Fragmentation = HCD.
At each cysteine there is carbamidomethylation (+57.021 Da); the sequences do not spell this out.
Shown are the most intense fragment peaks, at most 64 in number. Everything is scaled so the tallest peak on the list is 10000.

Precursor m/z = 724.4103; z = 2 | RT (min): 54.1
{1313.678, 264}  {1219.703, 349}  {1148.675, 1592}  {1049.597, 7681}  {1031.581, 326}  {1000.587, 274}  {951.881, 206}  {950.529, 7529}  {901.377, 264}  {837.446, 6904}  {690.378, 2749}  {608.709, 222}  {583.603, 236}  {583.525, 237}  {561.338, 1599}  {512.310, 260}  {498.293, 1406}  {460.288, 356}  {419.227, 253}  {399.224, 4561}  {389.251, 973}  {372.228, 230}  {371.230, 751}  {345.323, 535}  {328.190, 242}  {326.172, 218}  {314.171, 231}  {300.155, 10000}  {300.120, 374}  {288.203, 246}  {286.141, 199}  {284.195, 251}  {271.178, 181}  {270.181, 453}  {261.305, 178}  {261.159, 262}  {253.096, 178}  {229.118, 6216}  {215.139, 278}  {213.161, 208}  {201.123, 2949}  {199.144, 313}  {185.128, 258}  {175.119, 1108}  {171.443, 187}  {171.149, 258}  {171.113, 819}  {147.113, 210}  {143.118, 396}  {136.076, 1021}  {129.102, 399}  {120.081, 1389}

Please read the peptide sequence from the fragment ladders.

The precursor at m/z 724.4103, charge 2+, has a neutral mass of 1446.806 Da.

Here is the y series, read from the C-terminus and starting from water plus a proton (19.018):
y1 175.119: +156.101 = R
y2 288.203: +113.084 = L/I
y3 389.251: +101.048 = T
y4 460.288: +71.037 = A
y5 561.338: +101.050 = T
y6 690.378: +129.040 = E
y7 837.446: +147.068 = F
y8 950.529: +113.083 = L/I
y9 1049.597: +99.068 = V
y10 1148.675: +99.078 = V
y11 1219.703: +71.028 = A
What remains between the final y ion and the whole peptide (MH+)? 228.11 = possibly D + L/I, or E + V, or M + P (order not shown)

Take a proton (1.007) as the start and read the b series from the N-terminus:
b2 229.118: +228.111 = possibly D + L/I, or E + V, or M + P (order not shown)
b3 300.155: +71.037 = A
b4 399.224: +99.069 = V
b5 498.293: +99.069 = V

Reading, N- to C-terminus: [228.111 Da]AVVLFETATLR (unresolved stretches are given as masses). L = Leu or Ile.

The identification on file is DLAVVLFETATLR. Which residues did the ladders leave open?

- DL: calculated 228.111, observed 228.111
The peptide's calculated mass is 1446.808 Da.

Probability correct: 99%
Ions assigned:
b(3)+: 300.16
y(9)+: 1049.60
y(8)+: 950.53
y(7)+: 837.45
b(2)+: 229.12
b(4)+: 399.22
a(2)+: 201.12
y(6)+: 690.38
y(5)+: 561.34
y(10)+: 1148.68
b(5)+: 498.29
imm F: 120.08
y(1)+: 175.12
y(3)+: 389.25
internal AV: 171.11
a(4)+: 371.23
internal AVV: 270.18
internal AV-CO: 143.12
y(4)+: 460.29
y(11)+: 1219.70
y(9)-H2O+: 1031.58
internal VV: 199.14
internal TL: 215.14
internal LF: 261.16
internal LA: 185.13
internal VV-CO: 171.15
y(7)++: 419.23
internal LAV: 284.20
y(2)+: 288.20
y(3)-NH3+: 372.23
internal VL: 213.16
y(2)-NH3+: 271.18